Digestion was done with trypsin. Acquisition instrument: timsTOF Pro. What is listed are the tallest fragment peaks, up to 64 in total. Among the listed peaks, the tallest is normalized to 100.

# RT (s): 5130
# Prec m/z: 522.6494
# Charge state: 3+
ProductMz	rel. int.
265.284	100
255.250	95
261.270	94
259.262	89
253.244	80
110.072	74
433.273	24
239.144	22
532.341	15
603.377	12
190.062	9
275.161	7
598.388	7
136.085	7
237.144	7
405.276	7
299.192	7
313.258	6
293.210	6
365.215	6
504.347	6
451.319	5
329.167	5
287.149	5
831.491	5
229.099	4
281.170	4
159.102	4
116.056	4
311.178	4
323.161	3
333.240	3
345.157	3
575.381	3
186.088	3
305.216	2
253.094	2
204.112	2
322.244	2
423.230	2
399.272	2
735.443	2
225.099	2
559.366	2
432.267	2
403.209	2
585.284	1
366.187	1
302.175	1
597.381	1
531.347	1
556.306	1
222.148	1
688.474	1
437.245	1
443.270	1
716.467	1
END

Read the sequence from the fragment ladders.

Precursor m/z 522.6494, charge 3+, neutral mass 1564.926 Da.

y series from the C-terminal end, starting value H2O + H+ (19.018):
y1 451.319: +432.301 = K(+304.21)
y2 598.388: +147.069 = F
y3 735.443: +137.055 = H
From the final y ion to the whole peptide (MH+): 830.49 = a gap, not read here

The b ladder begins at 1.007 (a proton) and is read from the N-terminus:
b1 433.273: +432.266 = Q with the terminal +304.21
b2 532.341: +99.068 = V
b3 603.377: +71.036 = A
b4 716.467: +113.090 = L/I
b5 831.491: +115.024 = D
Taking water and the last b ion from MH+ leaves 716.43 = a gap, not read here

The peptide assignment is (+304.21)-QVALDHFK(+304.21), for which the calculated mass is 1564.922 Da. The mass differences alone cannot distinguish L from I.

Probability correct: 0.99
Assigned peaks:
m/z 110.072: imm H
m/z 305.216: cleaved tag
m/z 405.276: a1
m/z 433.273: b1
m/z 451.319: y1
m/z 504.347: a2
m/z 532.341: b2
m/z 575.381: a3
m/z 598.388: y2
m/z 603.377: b3
m/z 716.467: b4
m/z 735.443: y3
m/z 831.491: b5